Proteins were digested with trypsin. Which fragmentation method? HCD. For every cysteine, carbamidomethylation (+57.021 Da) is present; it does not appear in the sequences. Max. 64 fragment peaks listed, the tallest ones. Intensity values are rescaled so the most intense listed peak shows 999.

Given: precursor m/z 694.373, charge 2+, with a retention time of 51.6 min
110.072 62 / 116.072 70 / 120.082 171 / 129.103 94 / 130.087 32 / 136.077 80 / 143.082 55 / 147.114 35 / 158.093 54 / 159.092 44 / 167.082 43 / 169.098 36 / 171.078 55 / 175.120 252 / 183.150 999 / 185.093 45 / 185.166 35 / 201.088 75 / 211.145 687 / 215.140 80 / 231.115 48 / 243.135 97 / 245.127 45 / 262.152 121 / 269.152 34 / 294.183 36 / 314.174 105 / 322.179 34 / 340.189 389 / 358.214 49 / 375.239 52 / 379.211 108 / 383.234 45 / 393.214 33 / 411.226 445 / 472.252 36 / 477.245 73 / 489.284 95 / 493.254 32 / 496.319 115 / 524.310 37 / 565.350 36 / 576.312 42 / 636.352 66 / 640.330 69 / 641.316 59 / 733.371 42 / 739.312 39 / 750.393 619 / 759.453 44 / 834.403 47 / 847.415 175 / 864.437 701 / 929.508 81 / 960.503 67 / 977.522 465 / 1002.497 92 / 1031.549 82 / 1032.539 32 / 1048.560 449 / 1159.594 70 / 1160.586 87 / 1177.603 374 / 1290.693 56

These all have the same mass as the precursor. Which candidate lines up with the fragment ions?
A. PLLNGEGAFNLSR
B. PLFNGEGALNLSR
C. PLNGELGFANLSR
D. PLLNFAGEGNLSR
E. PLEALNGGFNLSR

Choose E, PLEALNGGFNLSR.

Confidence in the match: very high
Assignments: 120.082 (Imm-F); 158.093 (y1-NH3); 175.120 (y1); 183.150 (a2); 201.088 (int EA); 211.145 (b2); 215.140 (int LE-CO); 243.135 (int LE); 245.127 (y2-NH3); 262.152 (y2); 314.174 (int LEA); 322.179 (b3-H2O); 340.189 (b3); 358.214 (y3-NH3); 375.239 (y3); 383.234 (a4); 393.214 (b4-H2O); 411.226 (b4); 472.252 (y4-NH3); 489.284 (y4); 496.319 (a5); 524.310 (b5); 636.352 (y5); 733.371 (y7-NH3); 750.393 (y7); 847.415 (y8-NH3); 864.437 (y8); 960.503 (y9-NH3); 977.522 (y9); 1048.560 (y10); 1159.594 (y11-H2O); 1160.586 (y11-NH3); 1177.603 (y11); 1290.693 (y12)